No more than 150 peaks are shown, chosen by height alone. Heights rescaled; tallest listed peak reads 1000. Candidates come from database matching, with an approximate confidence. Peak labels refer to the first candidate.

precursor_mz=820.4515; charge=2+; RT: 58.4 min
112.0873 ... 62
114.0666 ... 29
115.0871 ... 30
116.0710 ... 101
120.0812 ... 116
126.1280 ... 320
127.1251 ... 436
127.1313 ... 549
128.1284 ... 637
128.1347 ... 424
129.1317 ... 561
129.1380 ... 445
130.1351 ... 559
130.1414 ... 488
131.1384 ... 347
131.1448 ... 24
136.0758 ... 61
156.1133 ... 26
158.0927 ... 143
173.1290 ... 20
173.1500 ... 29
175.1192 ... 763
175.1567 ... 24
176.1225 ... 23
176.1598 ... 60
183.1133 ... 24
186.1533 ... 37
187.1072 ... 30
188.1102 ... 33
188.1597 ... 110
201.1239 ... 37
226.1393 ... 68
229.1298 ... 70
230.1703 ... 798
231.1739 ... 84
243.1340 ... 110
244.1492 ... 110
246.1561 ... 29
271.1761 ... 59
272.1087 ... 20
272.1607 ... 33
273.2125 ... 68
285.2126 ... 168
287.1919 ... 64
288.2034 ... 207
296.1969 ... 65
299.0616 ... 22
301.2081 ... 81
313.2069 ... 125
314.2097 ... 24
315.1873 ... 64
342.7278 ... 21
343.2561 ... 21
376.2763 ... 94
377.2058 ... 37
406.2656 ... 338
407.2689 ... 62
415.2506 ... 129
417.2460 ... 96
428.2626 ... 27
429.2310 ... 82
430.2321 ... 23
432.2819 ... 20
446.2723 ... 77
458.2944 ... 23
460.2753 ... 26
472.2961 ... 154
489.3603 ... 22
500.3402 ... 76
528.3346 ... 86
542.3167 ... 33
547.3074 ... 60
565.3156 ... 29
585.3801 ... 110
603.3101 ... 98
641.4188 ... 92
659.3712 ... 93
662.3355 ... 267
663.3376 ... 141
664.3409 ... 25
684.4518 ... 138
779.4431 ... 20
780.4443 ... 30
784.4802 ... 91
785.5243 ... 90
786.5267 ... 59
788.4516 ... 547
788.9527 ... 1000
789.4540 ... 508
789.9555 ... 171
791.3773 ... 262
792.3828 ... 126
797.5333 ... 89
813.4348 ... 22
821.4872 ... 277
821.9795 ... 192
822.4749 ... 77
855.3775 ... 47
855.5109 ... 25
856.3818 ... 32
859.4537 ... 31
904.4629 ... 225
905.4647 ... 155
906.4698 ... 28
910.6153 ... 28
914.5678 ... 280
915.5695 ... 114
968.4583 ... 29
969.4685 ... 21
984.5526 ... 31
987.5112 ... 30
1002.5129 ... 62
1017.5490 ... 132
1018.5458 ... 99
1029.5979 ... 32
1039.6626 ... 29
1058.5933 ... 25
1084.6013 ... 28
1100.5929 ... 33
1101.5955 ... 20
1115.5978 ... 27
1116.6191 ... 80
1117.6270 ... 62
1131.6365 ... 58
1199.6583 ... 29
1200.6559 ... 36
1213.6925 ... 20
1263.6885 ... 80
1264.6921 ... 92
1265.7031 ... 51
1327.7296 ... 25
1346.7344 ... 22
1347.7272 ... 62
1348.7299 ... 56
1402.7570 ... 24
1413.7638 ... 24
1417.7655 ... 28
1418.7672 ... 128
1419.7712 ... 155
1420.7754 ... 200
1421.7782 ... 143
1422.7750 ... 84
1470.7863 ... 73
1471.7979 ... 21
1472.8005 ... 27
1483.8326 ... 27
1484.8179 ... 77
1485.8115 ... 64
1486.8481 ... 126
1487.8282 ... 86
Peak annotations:
ion	m/z
precursor-CH4SO²⁺ M+1	788.95
whole tag	230.17
y1	175.12
reporter	128.13
reporter	129.13
reporter	130.14
reporter	127.13
precursor-CH4SO²⁺	788.45
precursor-CH4SO²⁺ M+2	789.45
reporter	130.14
reporter	129.14
reporter	127.13
reporter	128.13
reporter	131.14
reporter	126.13
y8	914.57
b4-CH4SO	662.34
b5-CH4SO	791.38
b6-CH4SO	904.46
precursor-CH4SO²⁺ M+3	789.96
b6-CH4SO M+1	905.46
y1-NH3	158.09
b4-CH4SO M+1	663.34
b7-CH4SO	1017.55
b5-CH4SO M+1	792.38
imm F	120.08
y8 M+1	915.57
b7-CH4SO M+1	1018.55
y11 M+1	1264.69
y7	785.52
whole tag M+1	231.17
y10	1116.62
y11	1263.69
y4	446.27
y2-NH3	229.13
y10 M+1	1117.63
imm R-NH3	112.09
b3-CH4SO	547.31
y7 M+1	786.53
y11 M+2	1265.70
b5	855.38
b1	377.21
y9	1029.60
b5 M+1	856.38
y2	246.16
b6	968.46
b6-CH4SO M+2	906.47
y4-H2O	428.26
b2-CH4SO	460.28
b4-CH4SO M+2	664.34
reporter	131.14
y1 M+1	176.12
b6 M+1	969.47
Match: (tmt)-M(ox)FSDEILLSLAR
P(correct): 0.99
Modifications: a TMT 6/10/11-plex tag on the N-terminus and oxidation on M1 | Backbone bonds with an ion: 9 of 11 | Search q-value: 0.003 | Protein: Protein O-glucosyltransferase 3 (Poglut3, G5E897) | Protein's organism: Mus musculus | Order taken from the database: S9-L10

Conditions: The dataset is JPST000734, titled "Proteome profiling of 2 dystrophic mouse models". Organism: Mus musculus. Experimental condition: strain: C57BL/6 background; material: tibialis anterior muscle; health: mixed: healthy and Duchenne muscular dystrophy models; time: 16 weeks of age; multiplexed genotypes: wild type, mdx, mdx52 (3 mice each); fraction: IEF fraction 36. enzyme=trypsin. How were the spectra acquired? On Q Exactive, using HCD.